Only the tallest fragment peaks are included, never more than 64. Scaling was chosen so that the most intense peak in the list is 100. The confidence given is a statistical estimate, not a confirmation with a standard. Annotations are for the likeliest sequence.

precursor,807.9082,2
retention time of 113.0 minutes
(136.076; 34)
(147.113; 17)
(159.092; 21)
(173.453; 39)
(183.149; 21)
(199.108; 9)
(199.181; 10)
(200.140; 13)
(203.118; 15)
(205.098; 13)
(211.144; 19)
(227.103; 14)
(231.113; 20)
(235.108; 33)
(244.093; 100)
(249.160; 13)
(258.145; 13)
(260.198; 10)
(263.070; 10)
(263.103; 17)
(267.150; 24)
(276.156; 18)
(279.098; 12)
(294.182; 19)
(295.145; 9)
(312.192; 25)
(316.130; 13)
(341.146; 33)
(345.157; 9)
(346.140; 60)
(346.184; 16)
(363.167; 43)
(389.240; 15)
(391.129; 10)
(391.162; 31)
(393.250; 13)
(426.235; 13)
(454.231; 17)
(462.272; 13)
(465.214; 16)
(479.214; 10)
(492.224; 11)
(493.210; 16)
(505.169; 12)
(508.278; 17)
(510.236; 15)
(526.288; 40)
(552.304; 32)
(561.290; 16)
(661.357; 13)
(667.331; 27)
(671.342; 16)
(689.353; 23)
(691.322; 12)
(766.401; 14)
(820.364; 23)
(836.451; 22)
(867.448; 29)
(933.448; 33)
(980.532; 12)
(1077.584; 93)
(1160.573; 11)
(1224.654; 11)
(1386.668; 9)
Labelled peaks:
ion	m/z
y1 +K	147.113
y2 +E	276.156
y3 +I	389.240
y4 +Y	552.304
y5 +D	667.331
y6 +V	766.401
y7 +T	867.448
y8 +L	980.532
y9 +P	1077.584
y10 +F	1224.654
b3 +GAD	244.093
b4 +F	391.162
y2-H2O	258.145
a4	363.167
internal-PLT-H2O	294.182
internal-PLT	312.192
internal-TVDY	479.214
internal-PLTVD	526.288
internal-PLTVDY	689.353
imm Y	136.076
ID: GADFFPLTVDYIEK
How sure: high, 99%
Mods: none
Formula: C77H111N15O23
Calculated mass: 1613.7977 Da
Backbone bonds with an ion: 11 of 13
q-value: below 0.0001
Source protein: Polyribonucleotide nucleotidyltransferase (pnp, Q8RIA1)
Organism: Fusobacterium nucleatum
Probable co-eluting peptide: ILPENIIEVMDNGR (2+, m/z 806.92): y3 346.184, y6 691.322, y7 820.364, y8 933.448, y10 1160.573, y12 1386.668

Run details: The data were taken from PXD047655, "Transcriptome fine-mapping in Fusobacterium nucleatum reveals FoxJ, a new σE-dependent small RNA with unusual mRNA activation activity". The origin of the sample is Fusobacterium nucleatum subsp. nucleatum ATCC 23726. Recorded for this sample: strain: ATCC 23726; material: cells; genome: NZ_CP028109.1. Proteins were subjected to digestion with trypsin. Instrument: Orbitrap Fusion; fragmentation: HCD.